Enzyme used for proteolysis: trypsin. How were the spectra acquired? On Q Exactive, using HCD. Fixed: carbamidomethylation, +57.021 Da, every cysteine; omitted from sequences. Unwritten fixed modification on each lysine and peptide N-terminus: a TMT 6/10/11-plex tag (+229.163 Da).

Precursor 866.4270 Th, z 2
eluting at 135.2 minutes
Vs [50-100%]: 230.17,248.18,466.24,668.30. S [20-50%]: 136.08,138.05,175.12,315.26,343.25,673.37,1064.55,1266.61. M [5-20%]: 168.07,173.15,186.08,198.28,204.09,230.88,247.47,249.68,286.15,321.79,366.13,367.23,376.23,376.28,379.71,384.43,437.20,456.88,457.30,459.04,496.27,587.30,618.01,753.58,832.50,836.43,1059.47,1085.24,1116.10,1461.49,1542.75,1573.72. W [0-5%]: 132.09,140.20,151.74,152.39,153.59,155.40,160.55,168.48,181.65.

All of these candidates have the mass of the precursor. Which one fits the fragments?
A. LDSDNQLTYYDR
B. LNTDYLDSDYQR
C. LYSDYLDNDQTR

Answer: B
Ion matches (b and y): 2 for A, 10 for B and 2 for C.

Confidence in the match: 99%
Assignments:
- tag ion, 230.17
- y3, 466.24
- y5, 668.30
- b4, 673.37
- immonium Y, 136.08
- y1, 175.12
- b1, 343.25
- b7, 1064.55
- a1, 315.26
- b9, 1266.61
- b5, 836.43
- y8, 1059.47
- b2, 457.30
- y2-NH3, 286.15
- SDY internal, 366.13